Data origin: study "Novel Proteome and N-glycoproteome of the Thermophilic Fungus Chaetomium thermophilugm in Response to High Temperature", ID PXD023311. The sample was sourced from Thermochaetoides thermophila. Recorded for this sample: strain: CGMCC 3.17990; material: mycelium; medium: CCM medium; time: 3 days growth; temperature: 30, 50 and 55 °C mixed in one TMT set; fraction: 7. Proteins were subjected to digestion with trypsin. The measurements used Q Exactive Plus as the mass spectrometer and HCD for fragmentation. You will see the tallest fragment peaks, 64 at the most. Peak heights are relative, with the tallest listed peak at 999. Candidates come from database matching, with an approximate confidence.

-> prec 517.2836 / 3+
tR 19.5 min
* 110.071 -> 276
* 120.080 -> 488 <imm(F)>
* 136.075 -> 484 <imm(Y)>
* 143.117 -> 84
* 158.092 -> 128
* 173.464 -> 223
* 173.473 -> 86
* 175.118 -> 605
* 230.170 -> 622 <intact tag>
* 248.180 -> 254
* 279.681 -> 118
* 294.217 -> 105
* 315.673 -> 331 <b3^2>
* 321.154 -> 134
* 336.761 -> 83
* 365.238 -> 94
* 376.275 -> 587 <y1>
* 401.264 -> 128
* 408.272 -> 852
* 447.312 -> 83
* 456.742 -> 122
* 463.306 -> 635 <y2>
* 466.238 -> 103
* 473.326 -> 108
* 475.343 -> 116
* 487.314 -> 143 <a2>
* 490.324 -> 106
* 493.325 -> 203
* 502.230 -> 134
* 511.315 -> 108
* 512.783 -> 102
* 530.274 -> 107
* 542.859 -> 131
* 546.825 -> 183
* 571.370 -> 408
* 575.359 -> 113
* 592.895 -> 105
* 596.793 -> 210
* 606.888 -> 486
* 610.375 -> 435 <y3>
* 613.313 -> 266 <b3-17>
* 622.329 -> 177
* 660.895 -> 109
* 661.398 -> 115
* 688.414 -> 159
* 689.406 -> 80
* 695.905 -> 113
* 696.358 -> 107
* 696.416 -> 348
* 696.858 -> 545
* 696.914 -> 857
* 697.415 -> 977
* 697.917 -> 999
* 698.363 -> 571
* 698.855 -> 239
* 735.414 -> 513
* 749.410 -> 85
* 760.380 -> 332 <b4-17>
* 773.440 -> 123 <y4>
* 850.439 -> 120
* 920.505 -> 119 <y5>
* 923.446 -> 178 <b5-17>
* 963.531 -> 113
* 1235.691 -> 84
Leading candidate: [+229.1629]-ERDFYFSK[+229.1629] (prob. 0.99)
Modified residues: a TMT 6/10/11-plex tag on the N-terminus and a TMT 6/10/11-plex tag on K8
Mass error: -3.4 ppm
Matched intensity: 28%
Backbone bonds with an ion: 5 of 7
From protein: Putative microtubule binding protein (CTHT_0022150, G0S410)
Position in protein: 193-200
Species: Chaetomium thermophilum
Observed mass: 1548.829 Da
Order not shown by the fragments: E1-D3